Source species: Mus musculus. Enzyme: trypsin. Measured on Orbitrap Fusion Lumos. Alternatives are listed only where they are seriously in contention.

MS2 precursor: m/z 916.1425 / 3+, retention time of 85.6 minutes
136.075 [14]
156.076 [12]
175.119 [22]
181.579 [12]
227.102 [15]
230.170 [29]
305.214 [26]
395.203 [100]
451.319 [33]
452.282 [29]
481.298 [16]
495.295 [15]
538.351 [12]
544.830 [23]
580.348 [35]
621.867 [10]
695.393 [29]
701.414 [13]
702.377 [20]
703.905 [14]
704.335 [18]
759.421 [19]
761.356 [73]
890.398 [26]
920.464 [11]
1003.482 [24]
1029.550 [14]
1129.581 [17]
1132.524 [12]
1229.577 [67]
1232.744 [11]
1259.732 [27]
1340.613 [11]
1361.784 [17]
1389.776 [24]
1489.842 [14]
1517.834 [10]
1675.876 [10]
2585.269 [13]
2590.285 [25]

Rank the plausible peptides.
(+304.21)-RWQLTVATEQPELEGPPDGYR [0.99]

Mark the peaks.
- 395.203: y3+
- 761.356: y7+
- 1229.577: y11+
- 580.348: b7++
- 695.393: b9++
- 890.398: y8+
- 305.214: intact tag
- 1389.776: b9+
- 1003.482: y9+
- 544.830: b6++
- 175.119: y1+
- 759.421: b10++
- 704.335: y6+
- 1361.784: a9+
- 495.295: b5++
- 227.102: internal PE
- 1489.842: a10+
- 136.075: imm Y
- 1132.524: y10+
- 1340.613: y12-NH3+
- 1517.834: b10+
- 621.867: b8-H2O++
Apparently also in the isolation window: (+304.21)-FYSVNVDYSK(+304.21), charge 2, m/z 915.50; its peaks: y1+ 451.319, y2+ 538.351, y3+ 701.414, b3+ 702.377, y6+ 1029.550, b7+ 1129.581